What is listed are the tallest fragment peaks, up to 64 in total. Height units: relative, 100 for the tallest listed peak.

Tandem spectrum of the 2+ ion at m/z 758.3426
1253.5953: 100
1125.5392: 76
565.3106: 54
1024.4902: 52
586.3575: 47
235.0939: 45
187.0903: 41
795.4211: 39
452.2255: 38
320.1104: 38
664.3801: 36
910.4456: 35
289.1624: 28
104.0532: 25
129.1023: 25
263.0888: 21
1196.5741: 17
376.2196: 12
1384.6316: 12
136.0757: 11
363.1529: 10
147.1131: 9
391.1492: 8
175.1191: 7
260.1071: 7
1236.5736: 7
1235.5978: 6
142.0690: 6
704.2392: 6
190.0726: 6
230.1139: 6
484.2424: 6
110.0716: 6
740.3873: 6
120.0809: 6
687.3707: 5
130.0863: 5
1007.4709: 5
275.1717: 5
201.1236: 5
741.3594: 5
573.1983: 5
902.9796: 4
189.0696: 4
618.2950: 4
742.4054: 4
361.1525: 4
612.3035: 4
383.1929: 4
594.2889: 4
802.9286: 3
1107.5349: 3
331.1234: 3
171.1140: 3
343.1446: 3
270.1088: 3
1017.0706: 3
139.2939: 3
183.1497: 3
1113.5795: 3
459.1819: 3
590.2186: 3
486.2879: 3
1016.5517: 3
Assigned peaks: y1 at 175.1191; y3 at 289.1624; y4 at 452.2255; y5 at 565.3106; y6 at 664.3801; y7 at 795.4211; y8 at 910.4456; y9 at 1024.4902; y10 at 1125.5392; y11 at 1196.5741; y12 at 1253.5953; y13 at 1384.6316; b2 at 263.0888; b3 at 320.1104; b4 at 391.1492; y9-NH3 at 1007.4709; y10-H2O at 1107.5349; y12-NH3 at 1236.5736; y12-H2O²⁺ at 618.2950; b7-NH3 at 704.2392; a2 at 235.0939; a4 at 363.1529; int. MG at 189.0696; int. GAT at 230.1139; int. MGA at 260.1071; int. TND at 331.1234; int. MGAT at 361.1525; immonium M at 104.0532; immonium Y at 136.0757
Matches:
1. MMGATNDMVLYGGR (confidence 99%)
Modified residues: none
Chemical formula: C62H102N18O20S3
Calculated monoisotopic mass: 1514.6680 Da
Mass error: +1.8 ppm
Intensity explained: 73%
Cleavages seen: 12 of 13
Source protein: Methenyltetrahydromethanopterin cyclohydrolase (mch, Q6LY02)
Taxon: Methanococcus maripaludis

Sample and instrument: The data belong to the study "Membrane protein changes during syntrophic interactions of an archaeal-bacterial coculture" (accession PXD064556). Species in the dataset: Nitratidesulfovibrio vulgaris str. Hildenborough and Methanococcus maripaludis S2. Conditions of this sample: treatment: monoculture; material: whole cells; medium: CCMA medium, anaerobic, 37 °C; time: stationary phase. Digestion enzyme: trypsin. Instrument: Orbitrap Exploris 480, HCD.